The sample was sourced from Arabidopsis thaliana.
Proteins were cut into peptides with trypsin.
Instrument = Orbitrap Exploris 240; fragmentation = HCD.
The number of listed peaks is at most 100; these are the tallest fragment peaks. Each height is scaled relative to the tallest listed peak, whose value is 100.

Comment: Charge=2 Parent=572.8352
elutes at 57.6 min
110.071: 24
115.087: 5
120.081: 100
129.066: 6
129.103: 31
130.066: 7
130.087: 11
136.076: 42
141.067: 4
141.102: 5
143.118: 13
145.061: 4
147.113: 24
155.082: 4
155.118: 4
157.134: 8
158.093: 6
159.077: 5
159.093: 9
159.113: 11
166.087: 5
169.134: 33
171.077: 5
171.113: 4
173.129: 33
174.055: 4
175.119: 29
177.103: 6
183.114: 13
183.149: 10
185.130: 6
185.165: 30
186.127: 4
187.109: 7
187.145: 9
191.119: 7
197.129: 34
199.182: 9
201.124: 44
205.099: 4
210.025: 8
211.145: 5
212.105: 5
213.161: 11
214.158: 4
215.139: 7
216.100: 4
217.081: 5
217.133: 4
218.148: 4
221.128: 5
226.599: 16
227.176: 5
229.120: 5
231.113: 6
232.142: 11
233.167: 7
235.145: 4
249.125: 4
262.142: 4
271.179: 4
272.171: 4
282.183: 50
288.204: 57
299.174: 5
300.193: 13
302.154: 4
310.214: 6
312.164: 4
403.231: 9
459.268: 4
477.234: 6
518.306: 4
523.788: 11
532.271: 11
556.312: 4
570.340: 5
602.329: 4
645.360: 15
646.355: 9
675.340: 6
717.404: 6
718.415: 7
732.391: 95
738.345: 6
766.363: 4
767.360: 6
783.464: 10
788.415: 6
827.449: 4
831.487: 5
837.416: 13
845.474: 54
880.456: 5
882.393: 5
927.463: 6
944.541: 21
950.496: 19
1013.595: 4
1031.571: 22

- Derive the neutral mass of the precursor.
  1143.656 Da, where the mass equals 2 times (m/z − 1.00728).

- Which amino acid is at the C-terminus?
  R = arginine.

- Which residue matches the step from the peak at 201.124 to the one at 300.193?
  The observed gap, 99.069, agrees with the residue mass of valine (V), 99.068.

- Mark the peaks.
  175.119	y1
288.204	y2
403.231	y3
532.271	y4
645.360	y5
732.391	y6
845.474	y7
944.541	y8
1031.571	y9
201.124	b2
300.193	b3
158.093	y1-NH3
271.179	y2-NH3
183.114	b2-H2O
282.183	b3-H2O
173.129	a2

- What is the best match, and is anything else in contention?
  LSVLSLEDLR, 0.99

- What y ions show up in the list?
  y1, y2, y3, y4, y5, y6, y7, y8 and y9.

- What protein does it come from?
  EMB2765 (AXX17_At2g35650, A0A178VV92), residues 416 to 425; number of other genes with the same peptide: 4.

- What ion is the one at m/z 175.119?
  The peak at m/z 175.119 is assigned to y1, which represents the last residue (R), charge 1+.